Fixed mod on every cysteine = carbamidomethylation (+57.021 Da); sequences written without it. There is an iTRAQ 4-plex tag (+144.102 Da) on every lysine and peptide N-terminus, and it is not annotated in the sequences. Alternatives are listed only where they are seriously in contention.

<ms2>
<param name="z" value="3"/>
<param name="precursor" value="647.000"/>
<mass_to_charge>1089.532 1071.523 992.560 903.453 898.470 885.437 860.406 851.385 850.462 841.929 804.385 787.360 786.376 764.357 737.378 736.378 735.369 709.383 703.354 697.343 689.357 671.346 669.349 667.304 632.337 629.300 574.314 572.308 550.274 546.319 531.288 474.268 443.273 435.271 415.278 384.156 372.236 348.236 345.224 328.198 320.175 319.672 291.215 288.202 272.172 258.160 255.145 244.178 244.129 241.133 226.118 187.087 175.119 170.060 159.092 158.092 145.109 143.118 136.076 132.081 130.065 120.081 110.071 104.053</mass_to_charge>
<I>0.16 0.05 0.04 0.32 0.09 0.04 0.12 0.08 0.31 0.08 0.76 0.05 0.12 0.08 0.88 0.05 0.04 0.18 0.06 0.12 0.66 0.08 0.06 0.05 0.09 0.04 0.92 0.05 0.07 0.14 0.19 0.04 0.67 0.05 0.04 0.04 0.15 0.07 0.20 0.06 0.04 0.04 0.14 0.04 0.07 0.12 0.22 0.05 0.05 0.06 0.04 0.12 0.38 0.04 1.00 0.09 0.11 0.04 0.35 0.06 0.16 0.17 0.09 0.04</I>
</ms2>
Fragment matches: 175.12 y1 +R, 288.20 y2 +L, 345.22 y3 +G, 474.27 y4 +E, 531.29 y5 +G, 632.34 y6 +T, 689.36 y7 +G, 804.39 y8 +D, 903.45 y9 +V, 1089.53 y10 +W, 244.18 b1 +V, 372.24 b2 +Q, 443.27 b3 +A, 574.31 b4 +M, 737.38 b5 +Y, 850.46 b6 +I, 158.09 y1-17, 328.20 y3-17, 671.35 y7-18, 786.38 y8-18, 787.36 y8-17, 885.44 y9-18, 1071.52 y10-18, 415.28 a3, 546.32 a4, 709.38 a5, 104.05 immonium M, 136.08 immonium Y, 159.09 immonium W, 145.11 whole tag
Candidates, best first:
  VQAMYIWVDGTGEGLR [99%]
Explained intensity: 75%; Bond coverage: 15 of 15; Species: Mus musculus

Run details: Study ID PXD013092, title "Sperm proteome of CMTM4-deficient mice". This sample is of Mus musculus origin. Sample conditions: material: sperm; itraq mix: Cmtm4 knockout and wild type. Protein cleavage by trypsin. Instrument used: Q Exactive.